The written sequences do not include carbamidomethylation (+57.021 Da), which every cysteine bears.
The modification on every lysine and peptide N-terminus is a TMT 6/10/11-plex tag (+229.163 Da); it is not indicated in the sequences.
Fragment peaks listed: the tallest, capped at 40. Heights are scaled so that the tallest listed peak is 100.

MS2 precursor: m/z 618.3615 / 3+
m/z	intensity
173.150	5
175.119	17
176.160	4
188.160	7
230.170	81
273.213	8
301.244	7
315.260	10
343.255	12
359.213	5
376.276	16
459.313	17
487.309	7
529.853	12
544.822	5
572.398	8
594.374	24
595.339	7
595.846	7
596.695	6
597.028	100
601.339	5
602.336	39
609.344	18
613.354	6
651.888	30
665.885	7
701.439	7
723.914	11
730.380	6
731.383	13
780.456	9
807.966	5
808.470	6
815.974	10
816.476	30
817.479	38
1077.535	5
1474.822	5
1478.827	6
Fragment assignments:
376.276: y1 +K
343.255: b1 +L
487.309: b3 +GS
602.336: b4 +D
731.383: b5 +E
544.822: b6++ +K
609.344: b7++ +E
665.885: b8++ +I
572.398: y3-CH4SO
701.439: y4-CH4SO
315.260: a1
459.313: a3
597.028: p-CH4SO+++
230.170: tag ion
Proposed sequence: LGSDEKEIM[Oxidation]K, probability 0.99
Calculated monoisotopic mass: 1852.0584 Da | Mass error: +2.3 ppm | Bonds covered: 8 of 9 | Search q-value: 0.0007 | Protein match: Tubulointerstitial nephritis antigen-like (Tinagl1, Q99JR5) | Organism: Mus musculus | Neutral mass: 1852.063 Da | Order not shown by the fragments: G2-S3

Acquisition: Species of origin: Mus musculus. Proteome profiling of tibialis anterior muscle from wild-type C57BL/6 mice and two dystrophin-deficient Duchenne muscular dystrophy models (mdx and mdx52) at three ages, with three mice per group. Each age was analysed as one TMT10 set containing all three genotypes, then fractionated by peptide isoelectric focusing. Protease used: trypsin. How were the spectra acquired? On Q Exactive, using HCD.